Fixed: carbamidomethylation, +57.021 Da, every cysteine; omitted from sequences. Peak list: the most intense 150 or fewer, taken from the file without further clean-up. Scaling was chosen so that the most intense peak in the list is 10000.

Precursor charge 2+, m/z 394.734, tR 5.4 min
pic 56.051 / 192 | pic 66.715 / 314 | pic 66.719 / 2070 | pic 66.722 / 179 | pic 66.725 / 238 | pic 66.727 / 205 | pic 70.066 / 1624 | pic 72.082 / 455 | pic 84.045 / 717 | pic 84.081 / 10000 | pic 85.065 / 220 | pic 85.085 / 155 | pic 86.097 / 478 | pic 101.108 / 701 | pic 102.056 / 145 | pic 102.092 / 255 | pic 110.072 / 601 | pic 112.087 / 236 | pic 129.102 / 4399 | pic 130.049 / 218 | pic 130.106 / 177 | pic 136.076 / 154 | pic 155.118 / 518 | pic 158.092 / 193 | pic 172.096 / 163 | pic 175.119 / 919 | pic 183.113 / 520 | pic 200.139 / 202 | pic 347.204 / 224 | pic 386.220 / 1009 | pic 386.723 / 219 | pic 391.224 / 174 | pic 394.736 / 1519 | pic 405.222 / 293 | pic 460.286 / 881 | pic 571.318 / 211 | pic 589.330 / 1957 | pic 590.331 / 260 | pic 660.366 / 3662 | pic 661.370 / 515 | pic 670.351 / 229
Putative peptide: KAELTAR
Est. probability: 0.99
Modifications: none; Calculated mass: 787.4552 Da; Explained intensity: 66%; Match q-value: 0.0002; Species: Myxococcus xanthus; Observed mass: 787.453 Da; Residues the ladder does not order: T5-A6
Annotated peaks:
immonium K-NH3	84.081
y6	660.366
y5	589.330
parent^2+	394.736
parent-NH3^2+	386.220
y1	175.119
y4	460.286
immonium E-H2O	84.045
a1	101.108
b2-NH3	183.113
y6 isotope	661.370
immonium L/I	86.097
y5 isotope	590.331
immonium R-NH3	112.087
y3	347.204
parent-NH3^2+ isotope	386.723
y5-H2O	571.318
b2	200.139
y1-NH3	158.092
immonium K-NH3 isotope	85.085
immonium E	102.056

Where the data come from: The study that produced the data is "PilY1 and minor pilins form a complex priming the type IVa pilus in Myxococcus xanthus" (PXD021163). The sample was sourced from Myxococcus xanthus DK 1622. The sample: strain: DK1622 derivative. The proteins were cleaved with trypsin. The instrument was Q Exactive.